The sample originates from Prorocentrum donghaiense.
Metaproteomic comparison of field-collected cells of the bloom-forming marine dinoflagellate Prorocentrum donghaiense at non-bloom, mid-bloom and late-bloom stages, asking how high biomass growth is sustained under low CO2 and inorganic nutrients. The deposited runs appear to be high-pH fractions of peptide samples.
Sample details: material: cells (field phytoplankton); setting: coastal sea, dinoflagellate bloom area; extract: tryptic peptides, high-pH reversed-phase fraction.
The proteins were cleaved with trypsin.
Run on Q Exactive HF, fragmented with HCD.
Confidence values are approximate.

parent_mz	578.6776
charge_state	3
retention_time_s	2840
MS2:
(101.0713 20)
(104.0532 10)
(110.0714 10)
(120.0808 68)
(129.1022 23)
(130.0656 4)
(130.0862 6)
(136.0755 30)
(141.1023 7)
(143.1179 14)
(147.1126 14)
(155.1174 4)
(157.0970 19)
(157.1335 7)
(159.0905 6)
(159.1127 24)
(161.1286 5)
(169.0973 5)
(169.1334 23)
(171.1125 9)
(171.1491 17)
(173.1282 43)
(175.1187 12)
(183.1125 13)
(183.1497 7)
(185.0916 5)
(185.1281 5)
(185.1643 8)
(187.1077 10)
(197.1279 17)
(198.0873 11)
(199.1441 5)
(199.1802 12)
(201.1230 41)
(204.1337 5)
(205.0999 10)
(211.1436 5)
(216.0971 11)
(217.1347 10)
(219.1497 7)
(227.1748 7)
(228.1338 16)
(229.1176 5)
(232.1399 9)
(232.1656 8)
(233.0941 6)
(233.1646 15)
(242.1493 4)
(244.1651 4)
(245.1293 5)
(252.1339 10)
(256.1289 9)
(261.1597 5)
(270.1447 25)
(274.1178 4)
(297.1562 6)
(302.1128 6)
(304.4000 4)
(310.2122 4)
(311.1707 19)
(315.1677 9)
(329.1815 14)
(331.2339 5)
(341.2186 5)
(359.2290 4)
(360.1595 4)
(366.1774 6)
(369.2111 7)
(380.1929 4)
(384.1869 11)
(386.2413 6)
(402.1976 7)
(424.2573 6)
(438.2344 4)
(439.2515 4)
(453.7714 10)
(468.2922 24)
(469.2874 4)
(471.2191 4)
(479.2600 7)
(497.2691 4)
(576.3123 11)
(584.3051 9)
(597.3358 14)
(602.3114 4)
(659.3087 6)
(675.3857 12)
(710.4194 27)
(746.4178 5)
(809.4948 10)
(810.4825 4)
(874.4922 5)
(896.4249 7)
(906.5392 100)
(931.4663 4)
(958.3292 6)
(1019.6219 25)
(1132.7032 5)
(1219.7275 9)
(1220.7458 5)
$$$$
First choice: not identified